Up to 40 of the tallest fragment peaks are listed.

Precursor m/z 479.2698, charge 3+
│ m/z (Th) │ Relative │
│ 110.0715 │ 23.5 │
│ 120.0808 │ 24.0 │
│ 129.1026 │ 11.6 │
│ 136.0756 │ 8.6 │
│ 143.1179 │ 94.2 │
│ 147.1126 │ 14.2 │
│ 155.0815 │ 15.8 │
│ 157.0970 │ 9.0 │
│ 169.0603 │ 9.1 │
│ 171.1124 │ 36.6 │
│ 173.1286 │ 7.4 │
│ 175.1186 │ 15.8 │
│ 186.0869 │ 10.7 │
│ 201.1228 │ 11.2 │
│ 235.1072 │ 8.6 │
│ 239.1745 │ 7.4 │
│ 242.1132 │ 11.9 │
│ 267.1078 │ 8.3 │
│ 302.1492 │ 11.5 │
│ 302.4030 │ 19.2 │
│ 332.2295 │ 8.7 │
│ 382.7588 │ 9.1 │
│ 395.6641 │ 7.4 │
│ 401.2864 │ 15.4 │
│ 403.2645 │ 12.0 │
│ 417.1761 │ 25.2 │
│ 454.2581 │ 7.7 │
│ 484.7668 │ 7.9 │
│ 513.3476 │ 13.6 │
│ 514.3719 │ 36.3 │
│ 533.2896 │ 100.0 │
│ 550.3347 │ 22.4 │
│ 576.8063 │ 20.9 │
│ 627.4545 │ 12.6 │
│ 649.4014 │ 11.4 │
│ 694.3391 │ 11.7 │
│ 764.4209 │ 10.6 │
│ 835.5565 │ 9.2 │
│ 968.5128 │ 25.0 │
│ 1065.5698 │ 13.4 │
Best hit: AVISPGFDVFAK[+57.0215]K
Reliability: 0.90
Mods: carbamidomethylation on K12; Chemical formula: C68H106N16O18; Precursor error: +0.3 ppm; Explained intensity: 67%; Bond coverage: 10 of 12; From protein: Complement C2 (C2, P06681); Residues: 538-550; Protein's organism: Homo sapiens; Precursor neutral mass: 1434.788 Da
Interpreted peaks:
| m/z | ion |
|---|---|
| 120.0808 | immonium F |
| 129.1026 | y1-H2O |
| 143.1179 | a2 |
| 147.1126 | y1 |
| 155.0815 | int. PG |
| 171.1124 | b2 |
| 173.1286 | int. IS-CO |
| 201.1228 | int. IS |
| 242.1132 | int. SPG |
| 302.1492 | int. PGF |
| 332.2295 | y2 |
| 403.2645 | y3 |
| 417.1761 | int. PGFD |
| 484.7668 | y8++ |
| 533.2896 | y9++ |
| 550.3347 | y4 |
| 576.8063 | y10++ |
| 649.4014 | y5 |
| 764.4209 | y6 |
| 968.5128 | y8 |
| 1065.5698 | y9 |

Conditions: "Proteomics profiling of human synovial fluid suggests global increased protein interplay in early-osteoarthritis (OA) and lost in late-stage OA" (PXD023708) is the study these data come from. The sample was prepared from Homo sapiens. The sample: material: synovial fluid; clinical group: knee osteoarthritis. Proteins were digested with trypsin. Instrument and fragmentation method: Q Exactive HF-X, HCD.